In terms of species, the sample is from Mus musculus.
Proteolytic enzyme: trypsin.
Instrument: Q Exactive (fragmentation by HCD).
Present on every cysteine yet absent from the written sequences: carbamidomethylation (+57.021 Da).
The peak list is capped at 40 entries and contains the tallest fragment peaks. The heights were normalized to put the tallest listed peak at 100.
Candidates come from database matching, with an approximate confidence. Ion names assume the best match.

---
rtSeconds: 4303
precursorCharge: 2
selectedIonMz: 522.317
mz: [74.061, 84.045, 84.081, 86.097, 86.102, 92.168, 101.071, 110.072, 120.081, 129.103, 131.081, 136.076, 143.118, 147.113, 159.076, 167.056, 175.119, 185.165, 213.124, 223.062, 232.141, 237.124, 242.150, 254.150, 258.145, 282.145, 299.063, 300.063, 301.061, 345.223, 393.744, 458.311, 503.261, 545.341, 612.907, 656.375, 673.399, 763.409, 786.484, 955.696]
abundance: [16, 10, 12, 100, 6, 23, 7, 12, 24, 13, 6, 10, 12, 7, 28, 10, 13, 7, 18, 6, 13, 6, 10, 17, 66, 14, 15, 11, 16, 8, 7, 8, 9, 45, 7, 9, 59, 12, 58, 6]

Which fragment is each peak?
y1 +R at 175.119; y2 +G at 232.141; y3 +L at 345.223; y4 +L at 458.311; y5 +S at 545.341; y6 +Q at 673.399; y7 +L at 786.484; y7++ at 393.744; b2 +TG at 159.076; b3 +V at 258.145; y6-NH3 at 656.375; a1 at 74.061; a2 at 131.081; internal LQ at 242.150; imm(Q-NH3) at 84.045; imm(L/I) at 86.097; imm(Q) at 101.071

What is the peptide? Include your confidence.
TGVLQSLLGR
Posterior probability: 0.99
Competing matches: none